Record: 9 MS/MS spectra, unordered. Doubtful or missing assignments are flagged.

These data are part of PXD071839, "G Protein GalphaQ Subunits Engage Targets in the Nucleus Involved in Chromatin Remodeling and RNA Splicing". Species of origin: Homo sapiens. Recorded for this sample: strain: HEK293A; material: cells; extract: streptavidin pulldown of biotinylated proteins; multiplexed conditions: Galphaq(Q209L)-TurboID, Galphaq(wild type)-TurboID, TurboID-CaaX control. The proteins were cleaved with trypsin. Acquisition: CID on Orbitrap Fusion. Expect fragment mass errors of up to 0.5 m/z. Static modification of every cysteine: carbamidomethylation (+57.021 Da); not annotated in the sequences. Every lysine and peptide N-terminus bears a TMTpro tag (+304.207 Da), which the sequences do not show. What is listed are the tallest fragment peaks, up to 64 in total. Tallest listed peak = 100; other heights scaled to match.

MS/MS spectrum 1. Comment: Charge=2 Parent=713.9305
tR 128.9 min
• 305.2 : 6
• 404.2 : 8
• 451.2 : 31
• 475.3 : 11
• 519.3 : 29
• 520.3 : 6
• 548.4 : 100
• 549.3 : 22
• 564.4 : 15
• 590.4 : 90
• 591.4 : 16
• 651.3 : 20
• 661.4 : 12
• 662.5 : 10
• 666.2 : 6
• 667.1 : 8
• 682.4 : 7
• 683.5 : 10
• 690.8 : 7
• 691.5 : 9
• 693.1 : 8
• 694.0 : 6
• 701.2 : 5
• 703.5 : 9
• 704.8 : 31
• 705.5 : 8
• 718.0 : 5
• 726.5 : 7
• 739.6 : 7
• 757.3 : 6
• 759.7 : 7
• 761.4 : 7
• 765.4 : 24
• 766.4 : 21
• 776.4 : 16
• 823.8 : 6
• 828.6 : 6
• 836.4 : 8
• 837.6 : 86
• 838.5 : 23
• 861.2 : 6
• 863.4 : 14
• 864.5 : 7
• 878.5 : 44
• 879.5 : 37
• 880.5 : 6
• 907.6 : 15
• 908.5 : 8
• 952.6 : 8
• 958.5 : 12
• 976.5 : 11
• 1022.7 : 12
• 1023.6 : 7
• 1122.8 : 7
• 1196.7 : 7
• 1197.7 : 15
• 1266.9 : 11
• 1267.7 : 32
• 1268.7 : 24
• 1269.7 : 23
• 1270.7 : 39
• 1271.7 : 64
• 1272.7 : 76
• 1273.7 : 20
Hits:
  GLWDSIK (75%)
Annotated peaks:
ion	m/z
y1	451.2
y2	564.4
y3	651.3
y4	766.4
y5	952.6
b2	475.3
b3	661.4
b4	776.4
b5	863.4
b6	976.5
b6-18	958.5
precursor-18^2	704.8
b5 M+1	864.5

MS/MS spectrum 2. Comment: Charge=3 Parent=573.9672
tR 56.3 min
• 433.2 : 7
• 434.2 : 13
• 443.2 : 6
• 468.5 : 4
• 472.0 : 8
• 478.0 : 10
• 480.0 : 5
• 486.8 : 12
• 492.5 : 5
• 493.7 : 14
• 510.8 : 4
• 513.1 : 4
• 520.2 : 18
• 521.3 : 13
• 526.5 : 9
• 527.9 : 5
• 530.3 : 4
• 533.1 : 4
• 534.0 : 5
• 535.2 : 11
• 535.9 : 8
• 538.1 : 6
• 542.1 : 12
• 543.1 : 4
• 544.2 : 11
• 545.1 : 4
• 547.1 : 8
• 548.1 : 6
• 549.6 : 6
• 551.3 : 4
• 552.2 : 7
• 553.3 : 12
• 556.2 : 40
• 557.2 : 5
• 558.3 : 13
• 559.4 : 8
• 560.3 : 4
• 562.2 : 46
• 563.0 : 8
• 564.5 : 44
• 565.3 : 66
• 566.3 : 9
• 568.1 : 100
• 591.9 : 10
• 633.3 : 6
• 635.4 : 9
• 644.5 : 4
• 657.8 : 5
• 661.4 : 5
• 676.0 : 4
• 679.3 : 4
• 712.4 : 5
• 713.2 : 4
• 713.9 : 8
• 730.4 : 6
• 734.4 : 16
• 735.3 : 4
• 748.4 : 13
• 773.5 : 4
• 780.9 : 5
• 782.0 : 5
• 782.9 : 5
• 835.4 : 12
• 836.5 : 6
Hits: no reliable match

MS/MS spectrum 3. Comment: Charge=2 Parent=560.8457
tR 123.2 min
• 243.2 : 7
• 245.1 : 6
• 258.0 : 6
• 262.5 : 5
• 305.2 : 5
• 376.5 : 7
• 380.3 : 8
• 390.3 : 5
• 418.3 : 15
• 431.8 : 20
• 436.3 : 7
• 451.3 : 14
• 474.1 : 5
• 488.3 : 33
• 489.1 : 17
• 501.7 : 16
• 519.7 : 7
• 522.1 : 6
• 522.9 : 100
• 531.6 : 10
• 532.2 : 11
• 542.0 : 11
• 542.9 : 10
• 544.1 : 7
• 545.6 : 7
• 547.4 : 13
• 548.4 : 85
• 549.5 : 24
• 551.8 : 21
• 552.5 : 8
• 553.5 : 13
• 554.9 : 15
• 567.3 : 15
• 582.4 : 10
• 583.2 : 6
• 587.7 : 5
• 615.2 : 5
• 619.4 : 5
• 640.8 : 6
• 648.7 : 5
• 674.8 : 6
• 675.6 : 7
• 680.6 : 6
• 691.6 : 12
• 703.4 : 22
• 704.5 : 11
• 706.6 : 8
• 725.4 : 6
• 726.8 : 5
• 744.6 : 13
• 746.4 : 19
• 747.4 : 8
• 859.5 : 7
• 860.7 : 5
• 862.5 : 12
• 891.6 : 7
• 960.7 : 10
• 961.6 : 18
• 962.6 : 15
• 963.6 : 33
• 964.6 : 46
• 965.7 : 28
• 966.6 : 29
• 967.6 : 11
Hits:
  IAWALSR (55%)
Annotated peaks:
ion	m/z
y6	703.4
b1	418.3
b3	675.6
b4	746.4
b5	859.5
y2-17	245.1
y5-17	615.2
a1	390.3
precursor-18^2	551.8
y6 M+1	704.5
b4 M+1	747.4

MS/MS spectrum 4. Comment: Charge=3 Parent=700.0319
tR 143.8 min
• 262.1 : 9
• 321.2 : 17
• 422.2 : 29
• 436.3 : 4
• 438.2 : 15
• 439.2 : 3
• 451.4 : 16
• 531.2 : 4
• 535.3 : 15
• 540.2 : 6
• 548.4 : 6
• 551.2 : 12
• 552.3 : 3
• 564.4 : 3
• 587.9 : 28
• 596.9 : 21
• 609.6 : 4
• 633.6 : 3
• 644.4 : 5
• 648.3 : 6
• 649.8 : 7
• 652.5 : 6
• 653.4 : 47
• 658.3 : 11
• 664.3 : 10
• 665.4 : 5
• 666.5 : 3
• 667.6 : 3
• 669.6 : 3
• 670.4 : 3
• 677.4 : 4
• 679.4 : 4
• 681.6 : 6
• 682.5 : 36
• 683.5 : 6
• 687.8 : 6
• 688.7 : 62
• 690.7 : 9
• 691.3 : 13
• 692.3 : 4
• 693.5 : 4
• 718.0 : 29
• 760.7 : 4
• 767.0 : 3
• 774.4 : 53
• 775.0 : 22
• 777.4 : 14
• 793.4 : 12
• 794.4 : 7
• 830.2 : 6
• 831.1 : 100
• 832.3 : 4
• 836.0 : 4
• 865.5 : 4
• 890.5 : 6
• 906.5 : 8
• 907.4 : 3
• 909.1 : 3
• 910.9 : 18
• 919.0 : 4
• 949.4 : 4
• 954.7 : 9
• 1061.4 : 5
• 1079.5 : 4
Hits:
  DEDEREARENVK (50%)
  ALYTYEDGSDDLK (5%)
The evidence is split between these peptides.
Annotated peaks (top candidate):
ion	m/z
y1	451.4
b10^2	775.0
y11-18^2	831.1
y8^2 or b8^2	653.4
b3 or y3	664.3
b9^2 or y9^2	718.0
y4 or b4	793.4

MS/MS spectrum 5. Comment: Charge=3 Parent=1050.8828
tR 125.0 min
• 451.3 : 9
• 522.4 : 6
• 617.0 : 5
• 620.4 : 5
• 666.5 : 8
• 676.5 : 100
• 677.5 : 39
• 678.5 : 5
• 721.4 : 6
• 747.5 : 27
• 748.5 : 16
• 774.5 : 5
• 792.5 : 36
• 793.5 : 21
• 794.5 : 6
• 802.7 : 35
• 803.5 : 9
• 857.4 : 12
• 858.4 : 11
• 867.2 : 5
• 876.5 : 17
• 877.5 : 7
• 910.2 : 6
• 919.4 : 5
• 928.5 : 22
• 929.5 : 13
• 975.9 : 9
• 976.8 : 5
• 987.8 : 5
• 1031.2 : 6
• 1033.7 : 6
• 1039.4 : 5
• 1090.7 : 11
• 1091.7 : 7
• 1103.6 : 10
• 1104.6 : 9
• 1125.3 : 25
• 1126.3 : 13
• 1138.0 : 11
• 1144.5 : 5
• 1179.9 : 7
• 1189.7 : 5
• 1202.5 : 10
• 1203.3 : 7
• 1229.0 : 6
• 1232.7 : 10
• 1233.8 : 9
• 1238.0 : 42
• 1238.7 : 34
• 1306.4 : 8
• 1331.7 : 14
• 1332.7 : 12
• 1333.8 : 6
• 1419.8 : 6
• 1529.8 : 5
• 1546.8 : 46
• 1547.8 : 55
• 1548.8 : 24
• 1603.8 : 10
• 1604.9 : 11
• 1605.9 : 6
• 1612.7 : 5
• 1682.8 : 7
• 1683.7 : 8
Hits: none found

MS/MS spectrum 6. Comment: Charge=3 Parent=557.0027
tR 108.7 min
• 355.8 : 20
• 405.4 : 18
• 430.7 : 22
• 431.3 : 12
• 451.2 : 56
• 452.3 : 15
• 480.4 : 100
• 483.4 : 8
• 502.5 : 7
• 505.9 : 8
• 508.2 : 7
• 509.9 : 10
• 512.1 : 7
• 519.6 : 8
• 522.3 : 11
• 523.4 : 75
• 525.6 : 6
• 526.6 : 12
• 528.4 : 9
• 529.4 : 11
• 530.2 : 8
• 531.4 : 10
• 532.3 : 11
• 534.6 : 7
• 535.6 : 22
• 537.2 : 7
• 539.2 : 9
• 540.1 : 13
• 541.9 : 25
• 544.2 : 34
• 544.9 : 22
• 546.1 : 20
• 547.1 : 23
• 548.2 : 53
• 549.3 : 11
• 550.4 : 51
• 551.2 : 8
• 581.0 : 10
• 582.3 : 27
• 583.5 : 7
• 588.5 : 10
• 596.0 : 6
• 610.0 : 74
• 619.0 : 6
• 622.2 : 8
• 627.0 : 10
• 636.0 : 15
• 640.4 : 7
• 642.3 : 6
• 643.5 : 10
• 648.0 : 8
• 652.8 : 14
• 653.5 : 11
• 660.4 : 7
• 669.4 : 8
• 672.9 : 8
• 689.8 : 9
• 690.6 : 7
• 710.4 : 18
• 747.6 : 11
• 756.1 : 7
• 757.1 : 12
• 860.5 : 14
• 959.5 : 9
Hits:
  VAASNIVQMK (85%)
Error: -1.6 ppm
Protein's organism: Homo sapiens
Annotated peaks:
ion	m/z
y1	451.2
y2	582.3
y3	710.4
y3^2	355.8
y4^2	405.4
b6	860.5
b6^2	430.7
b7	959.5
b7^2	480.4
b8^2	544.2
b9^2	610.0
y1 M+1	452.3

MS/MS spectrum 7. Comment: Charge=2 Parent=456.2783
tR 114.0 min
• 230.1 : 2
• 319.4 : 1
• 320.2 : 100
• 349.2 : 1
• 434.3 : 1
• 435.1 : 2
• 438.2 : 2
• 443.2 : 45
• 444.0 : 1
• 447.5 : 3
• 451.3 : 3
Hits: no reliable match

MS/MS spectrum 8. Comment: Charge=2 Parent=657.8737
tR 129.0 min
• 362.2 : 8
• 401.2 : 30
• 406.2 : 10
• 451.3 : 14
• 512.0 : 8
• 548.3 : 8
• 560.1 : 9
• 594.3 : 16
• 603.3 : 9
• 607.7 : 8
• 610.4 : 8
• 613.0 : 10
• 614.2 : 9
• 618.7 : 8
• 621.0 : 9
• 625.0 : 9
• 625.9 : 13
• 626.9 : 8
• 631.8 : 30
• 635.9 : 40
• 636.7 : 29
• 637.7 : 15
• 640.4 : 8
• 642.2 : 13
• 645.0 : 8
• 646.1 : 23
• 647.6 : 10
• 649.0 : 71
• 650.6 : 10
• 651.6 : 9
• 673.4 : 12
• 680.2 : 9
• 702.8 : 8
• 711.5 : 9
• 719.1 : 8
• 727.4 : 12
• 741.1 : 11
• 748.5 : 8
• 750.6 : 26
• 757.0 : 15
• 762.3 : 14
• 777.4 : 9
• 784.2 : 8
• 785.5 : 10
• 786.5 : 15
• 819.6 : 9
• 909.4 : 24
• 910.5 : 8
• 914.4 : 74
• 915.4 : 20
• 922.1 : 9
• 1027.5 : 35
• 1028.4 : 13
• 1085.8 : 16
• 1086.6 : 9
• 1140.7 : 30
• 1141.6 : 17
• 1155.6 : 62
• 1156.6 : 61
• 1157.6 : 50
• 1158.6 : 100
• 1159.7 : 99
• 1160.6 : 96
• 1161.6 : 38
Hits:
  TFTMEILR (80%)
Annotated peaks:
ion	m/z
y3	401.2
y6	762.3
y7	909.4
b1	406.2
b5	914.4
b6	1027.5
b7	1140.7
precursor-18^2	649.0
y7 M+1	910.5
b5 M+1	915.4
b6 M+1	1028.4
b7 M+1	1141.6

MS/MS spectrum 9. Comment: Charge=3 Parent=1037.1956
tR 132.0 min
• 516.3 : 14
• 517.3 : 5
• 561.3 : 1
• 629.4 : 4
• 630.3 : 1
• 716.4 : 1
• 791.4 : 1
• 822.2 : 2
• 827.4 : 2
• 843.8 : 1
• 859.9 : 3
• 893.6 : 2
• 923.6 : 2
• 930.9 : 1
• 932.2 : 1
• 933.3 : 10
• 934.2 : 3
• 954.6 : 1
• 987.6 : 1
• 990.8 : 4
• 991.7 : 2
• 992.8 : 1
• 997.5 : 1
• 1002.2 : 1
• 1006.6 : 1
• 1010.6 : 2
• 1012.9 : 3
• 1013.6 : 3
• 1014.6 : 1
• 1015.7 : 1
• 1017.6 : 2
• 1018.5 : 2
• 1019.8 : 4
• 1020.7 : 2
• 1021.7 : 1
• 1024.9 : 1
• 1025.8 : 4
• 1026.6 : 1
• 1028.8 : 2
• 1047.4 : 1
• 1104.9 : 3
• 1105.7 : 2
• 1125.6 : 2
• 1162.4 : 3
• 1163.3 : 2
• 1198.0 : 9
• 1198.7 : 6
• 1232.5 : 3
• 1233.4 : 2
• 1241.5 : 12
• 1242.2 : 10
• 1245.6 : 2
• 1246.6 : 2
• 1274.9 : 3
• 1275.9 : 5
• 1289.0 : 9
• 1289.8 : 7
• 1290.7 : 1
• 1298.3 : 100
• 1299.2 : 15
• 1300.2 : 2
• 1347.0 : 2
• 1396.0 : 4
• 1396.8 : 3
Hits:
  NGPQEKDCDLVDLDDASLPVSDV (75%)
Annotated peaks:
ion	m/z
y5	516.3
y6	629.4
y10	1017.6
b11^2	933.3
b12^2	990.8
b14^2	1104.9
b15^2	1162.4
b16^2	1198.0
b17^2	1241.5
b20^2	1396.0
b18-18^2 or b18-17^2	1289.0
y5 M+1	517.3
y6 M+1	630.3